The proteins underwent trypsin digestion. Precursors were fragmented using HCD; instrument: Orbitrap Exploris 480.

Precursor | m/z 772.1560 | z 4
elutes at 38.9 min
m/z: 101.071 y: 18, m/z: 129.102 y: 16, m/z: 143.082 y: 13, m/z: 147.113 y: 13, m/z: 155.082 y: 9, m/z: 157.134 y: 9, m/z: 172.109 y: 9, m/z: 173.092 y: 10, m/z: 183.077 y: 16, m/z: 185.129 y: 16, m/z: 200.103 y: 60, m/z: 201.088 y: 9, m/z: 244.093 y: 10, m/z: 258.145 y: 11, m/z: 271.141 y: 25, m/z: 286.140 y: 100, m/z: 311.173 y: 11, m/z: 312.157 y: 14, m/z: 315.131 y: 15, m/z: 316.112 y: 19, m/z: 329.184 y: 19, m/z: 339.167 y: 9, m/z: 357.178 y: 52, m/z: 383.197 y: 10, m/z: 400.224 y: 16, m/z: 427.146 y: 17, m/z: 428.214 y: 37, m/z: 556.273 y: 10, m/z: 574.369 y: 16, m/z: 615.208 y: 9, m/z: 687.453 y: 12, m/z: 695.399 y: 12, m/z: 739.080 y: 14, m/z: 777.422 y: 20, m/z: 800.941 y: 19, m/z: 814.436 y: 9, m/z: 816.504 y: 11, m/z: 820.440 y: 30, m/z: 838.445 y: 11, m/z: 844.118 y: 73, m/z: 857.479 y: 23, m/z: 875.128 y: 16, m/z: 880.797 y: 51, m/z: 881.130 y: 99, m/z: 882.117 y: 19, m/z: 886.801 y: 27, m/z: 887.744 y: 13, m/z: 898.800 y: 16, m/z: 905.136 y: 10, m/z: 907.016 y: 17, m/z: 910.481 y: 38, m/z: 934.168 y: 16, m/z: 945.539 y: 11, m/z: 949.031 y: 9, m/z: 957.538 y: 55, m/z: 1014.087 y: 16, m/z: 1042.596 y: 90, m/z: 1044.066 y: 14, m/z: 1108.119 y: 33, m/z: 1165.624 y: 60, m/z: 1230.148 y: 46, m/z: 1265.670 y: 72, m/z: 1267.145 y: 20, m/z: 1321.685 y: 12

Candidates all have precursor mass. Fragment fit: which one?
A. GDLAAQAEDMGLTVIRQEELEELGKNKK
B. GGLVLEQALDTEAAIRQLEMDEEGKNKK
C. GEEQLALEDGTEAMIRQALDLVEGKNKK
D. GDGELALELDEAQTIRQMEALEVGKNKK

Answer A: GDLAAQAEDMGLTVIRQEELEELGKNKK. Series b and y, matched ions: 27 for A, 2 for B, 3 for C and 2 for D.

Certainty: 0.99
Annotated peaks: 286.14 -> b(3) | 1042.60 -> y(18)++ | 844.12 -> y(22)+++ | 1265.67 -> y(22)++ | 200.10 -> internal AQ | 1165.62 -> y(20)++ | 957.54 -> y(16)++ | 357.18 -> b(4) | 1230.15 -> y(21)++ | 910.48 -> y(24)+++ | 428.21 -> b(5) | 1108.12 -> y(19)++ | 820.44 -> y(21)+++ | 886.80 -> y(23)+++ | 271.14 -> internal AAQ | 857.48 -> y(14)++ | 777.42 -> y(20)+++ | 800.94 -> y(13)++ | 329.18 -> a(4) | 101.07 -> immonium Q | 907.02 -> y(15)++ | 574.37 -> y(5) | 183.08 -> internal AE-H2O | 934.17 -> y(25)+++ | 1014.09 -> y(17)++ | 129.10 -> y(1)-H2O | 400.22 -> a(5) | 185.13 -> internal LA | 739.08 -> y(19)+++ | 143.08 -> internal AA | 147.11 -> y(1) | 695.40 -> y(18)+++ | 687.45 -> y(6) | 816.50 -> y(7) | 945.54 -> y(8) | 258.15 -> a(3) | 173.09 -> internal AE-CO | 556.27 -> b(6) | 339.17 -> b(4)-H2O | 157.13 -> internal LA-CO | 172.11 -> internal AQ-CO | 949.03 -> y(16)-NH3++ | 201.09 -> internal AE